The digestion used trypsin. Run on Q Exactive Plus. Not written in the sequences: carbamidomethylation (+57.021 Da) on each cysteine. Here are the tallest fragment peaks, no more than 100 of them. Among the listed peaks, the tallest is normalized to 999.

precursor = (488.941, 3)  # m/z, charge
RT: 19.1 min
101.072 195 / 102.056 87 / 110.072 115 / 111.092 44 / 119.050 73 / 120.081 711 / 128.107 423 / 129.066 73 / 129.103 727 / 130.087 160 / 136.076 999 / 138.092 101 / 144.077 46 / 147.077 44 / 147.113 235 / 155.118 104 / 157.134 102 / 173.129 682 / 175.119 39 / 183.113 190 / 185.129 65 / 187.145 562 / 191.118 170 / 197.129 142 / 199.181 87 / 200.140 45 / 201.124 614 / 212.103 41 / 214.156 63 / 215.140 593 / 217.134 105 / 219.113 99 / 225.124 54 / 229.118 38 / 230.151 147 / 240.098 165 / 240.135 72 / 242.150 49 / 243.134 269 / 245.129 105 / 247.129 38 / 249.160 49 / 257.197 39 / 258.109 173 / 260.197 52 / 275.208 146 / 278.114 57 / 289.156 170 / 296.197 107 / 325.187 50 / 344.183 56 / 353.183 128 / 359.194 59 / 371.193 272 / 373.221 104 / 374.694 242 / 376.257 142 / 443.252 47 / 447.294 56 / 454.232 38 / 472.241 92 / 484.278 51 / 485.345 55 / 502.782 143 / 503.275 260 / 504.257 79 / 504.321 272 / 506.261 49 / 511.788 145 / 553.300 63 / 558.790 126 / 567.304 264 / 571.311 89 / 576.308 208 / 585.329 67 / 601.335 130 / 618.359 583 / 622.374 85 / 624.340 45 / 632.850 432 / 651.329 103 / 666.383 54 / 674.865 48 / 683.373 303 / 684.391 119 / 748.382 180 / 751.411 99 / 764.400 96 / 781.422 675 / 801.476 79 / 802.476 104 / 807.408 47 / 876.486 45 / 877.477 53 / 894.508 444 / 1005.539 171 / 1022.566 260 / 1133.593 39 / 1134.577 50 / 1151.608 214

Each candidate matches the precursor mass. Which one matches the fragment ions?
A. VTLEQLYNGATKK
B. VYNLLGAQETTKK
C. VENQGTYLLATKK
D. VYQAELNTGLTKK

A, that is, VTLEQLYNGATKK. How many b and y ions does each candidate match? 18 for A, 4 for B, 6 for C and 4 for D.

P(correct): 99%
Fragment annotation: Imm-Q = 101.072; Imm-E = 102.056; internal-GA = 129.066; y1-H2O = 129.103; y1-NH3 = 130.087; Imm-Y = 136.076; y1 = 147.113; a2 = 173.129; b2-H2O = 183.113; internal-TL-CO = 187.145; internal-TL-H2O = 197.129; b2 = 201.124; internal-QL-CO = 214.156; internal-TL = 215.140; internal-LE-H2O = 225.124; internal-TK = 230.151; internal-EQ-H2O = 240.098; internal-QL = 242.150; internal-LE = 243.134; y2-H2O = 257.197; internal-EQ = 258.109; y2 = 275.208; internal-YN = 278.114; b3-H2O = 296.197; internal-TLE = 344.183; internal-LEQ-H2O = 353.183; internal-LEQ = 371.193; y3 = 376.257; b4 = 443.252; y4 = 447.294; internal-TLEQ = 472.241; internal-LEQL = 484.278; y9-H2O 2+ = 502.782; y9-NH3 2+ = 503.275; y5 = 504.321; y9 2+ = 511.788; b5-H2O = 553.300; y10-H2O 2+ = 567.304; b5 = 571.311; y10 2+ = 576.308; y6-NH3 = 601.335; y6 = 618.359; y11-NH3 2+ = 624.340; y11 2+ = 632.850; b6-H2O = 666.383; y12-NH3 2+ = 674.865; y12 2+ = 683.373; b6 = 684.391; y7-NH3 = 764.400; y7 = 781.422; y8-NH3 = 877.477; y8 = 894.508; y9-NH3 = 1005.539; y9 = 1022.566; y10-H2O = 1133.593; y10-NH3 = 1134.577; y10 = 1151.608